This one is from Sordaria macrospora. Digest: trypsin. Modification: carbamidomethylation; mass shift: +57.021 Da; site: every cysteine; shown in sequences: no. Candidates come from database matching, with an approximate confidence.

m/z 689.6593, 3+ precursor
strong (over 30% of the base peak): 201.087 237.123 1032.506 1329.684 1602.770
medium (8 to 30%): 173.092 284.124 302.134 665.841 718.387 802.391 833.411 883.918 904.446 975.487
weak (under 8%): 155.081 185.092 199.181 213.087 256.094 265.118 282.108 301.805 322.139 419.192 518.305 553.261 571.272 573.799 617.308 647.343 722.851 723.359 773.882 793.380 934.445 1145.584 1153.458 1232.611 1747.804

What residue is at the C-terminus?
K, that is, lysine.

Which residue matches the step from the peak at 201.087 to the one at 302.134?
Here the gap is 101.047, a match for threonine (T) with its residue mass of 101.048.

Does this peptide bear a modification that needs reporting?
Modifications to report: none.

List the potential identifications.
AETYGTDPSIGAADAESQRK [very high, 99%]

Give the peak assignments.
173.09 = a2, 185.09 = int(PS), 201.09 = b2, 213.09 = int(DP), 237.12 = int(TY-CO), 265.12 = int(TY), 284.12 = b3-H2O, 302.13 = b3, 322.14 = int(TYG), 518.31 = y4, 647.34 = y5, 718.39 = y6, 722.85 = y14^2+, 793.38 = y16-NH3^2+, 833.41 = y7, 904.45 = y8, 975.49 = y9, 1032.51 = y10, 1145.58 = y11, 1232.61 = y12, 1329.68 = y13, 1602.77 = y16, 1747.80 = y17-H2O

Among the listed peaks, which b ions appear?
b2 and b3.

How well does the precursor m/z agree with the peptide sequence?
A theoretical m/z of 689.6590 puts the error at +0.4 ppm.

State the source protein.
Chorismate mutase (SMACR_04794, A0A8S9A422), residues 214 to 233.

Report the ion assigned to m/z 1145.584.
That's y11 at m/z 1145.584, in other words the last 11 residues (IGAADAESQRK), charge 1+.